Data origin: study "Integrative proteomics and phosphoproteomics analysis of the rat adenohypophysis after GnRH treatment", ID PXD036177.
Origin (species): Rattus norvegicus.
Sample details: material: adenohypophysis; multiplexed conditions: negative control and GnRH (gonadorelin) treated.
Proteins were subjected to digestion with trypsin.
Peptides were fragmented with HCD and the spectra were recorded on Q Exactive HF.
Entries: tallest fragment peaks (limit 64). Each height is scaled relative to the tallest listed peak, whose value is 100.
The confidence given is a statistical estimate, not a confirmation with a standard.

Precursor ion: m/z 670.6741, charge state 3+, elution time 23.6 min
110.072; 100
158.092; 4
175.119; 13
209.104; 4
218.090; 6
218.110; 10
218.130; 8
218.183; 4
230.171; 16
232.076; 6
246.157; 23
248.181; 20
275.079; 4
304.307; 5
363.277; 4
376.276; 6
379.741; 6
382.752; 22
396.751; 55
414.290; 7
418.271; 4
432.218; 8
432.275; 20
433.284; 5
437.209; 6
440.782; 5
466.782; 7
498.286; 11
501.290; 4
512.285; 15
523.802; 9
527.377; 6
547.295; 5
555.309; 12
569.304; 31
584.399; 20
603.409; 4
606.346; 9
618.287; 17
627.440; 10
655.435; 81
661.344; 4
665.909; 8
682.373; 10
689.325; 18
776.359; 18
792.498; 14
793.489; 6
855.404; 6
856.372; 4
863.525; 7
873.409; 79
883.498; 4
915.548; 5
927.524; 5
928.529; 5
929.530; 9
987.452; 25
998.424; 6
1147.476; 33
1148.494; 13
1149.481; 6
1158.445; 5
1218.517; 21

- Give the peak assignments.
  immonium H at 110.072 | y1-NH3 at 158.092 | y1 at 175.119 | int. AH at 209.104 | whole tag at 230.171 | int. AC[Carbamidomethyl] at 232.076 | y2 at 246.157 | int. C[Carbamidomethyl]N at 275.079 | b6^2 at 396.751 | b2 at 414.290 | y4 at 432.218 | b7^2 at 432.275 | y9^2 at 437.209 | b8^2 at 512.285 | b3 at 527.377 | b9^2 at 569.304 | b4 at 584.399 | y6 at 618.287 | a5 at 627.440 | b5 at 655.435 | b11^2 at 661.344 | y7 at 689.325 | y8 at 776.359 | b6 at 792.498 | y9-H2O at 855.404 | y9-NH3 at 856.372 | b7 at 863.525 | y9 at 873.409 | y10 at 987.452 | y11 at 1147.476 | y12 at 1218.517

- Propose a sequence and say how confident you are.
  [TMT6plex]-LAIGAHAC[Carbamidomethyl]NPSAGEGEAR (very high)

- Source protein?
  TEN1 subunit of CST complex (Ten1, A0ABK0LG84), residues 168 to 185.

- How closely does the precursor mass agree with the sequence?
  Calculated m/z: 670.6723; error: +2.6 ppm.

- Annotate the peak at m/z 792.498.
  m/z: 792.498 | Ion: b6 | Description: the first 6 residues (LAIGAH), charge 1+

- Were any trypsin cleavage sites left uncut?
  Missed cleavages: none.